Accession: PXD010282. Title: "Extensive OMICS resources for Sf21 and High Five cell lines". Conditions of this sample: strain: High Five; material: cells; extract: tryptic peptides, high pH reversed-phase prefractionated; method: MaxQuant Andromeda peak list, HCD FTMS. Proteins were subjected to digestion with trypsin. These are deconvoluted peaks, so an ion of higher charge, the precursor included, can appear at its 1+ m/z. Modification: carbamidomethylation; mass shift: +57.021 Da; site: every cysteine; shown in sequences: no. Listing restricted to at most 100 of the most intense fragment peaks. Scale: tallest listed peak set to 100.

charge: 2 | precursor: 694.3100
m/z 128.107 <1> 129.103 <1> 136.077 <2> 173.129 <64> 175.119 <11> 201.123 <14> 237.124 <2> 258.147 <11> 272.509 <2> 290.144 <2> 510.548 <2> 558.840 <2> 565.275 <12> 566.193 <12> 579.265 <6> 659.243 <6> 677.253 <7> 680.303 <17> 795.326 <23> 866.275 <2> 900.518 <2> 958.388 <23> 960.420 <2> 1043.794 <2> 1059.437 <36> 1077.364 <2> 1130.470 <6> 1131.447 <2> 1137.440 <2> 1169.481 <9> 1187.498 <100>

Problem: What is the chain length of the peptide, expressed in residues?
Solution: 12 amino acid residues.

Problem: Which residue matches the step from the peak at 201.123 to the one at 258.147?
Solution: The residue matching the gap of 57.024 is glycine (G), residue mass 57.021.

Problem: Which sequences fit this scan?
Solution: TVGATYDDFQDR, 0.99

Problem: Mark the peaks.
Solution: {"136.077": "Imm-Y", "173.129": "a2", "175.119": "y1", "201.123": "b2", "258.147": "b3", "290.144": "y2", "565.275": "y4", "680.303": "y5", "795.326": "y6", "958.388": "y7", "1059.437": "y8", "1130.470": "y9", "1169.481": "y10-H2O", "1187.498": "y10"}

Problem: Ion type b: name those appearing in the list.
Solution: b2 and b3.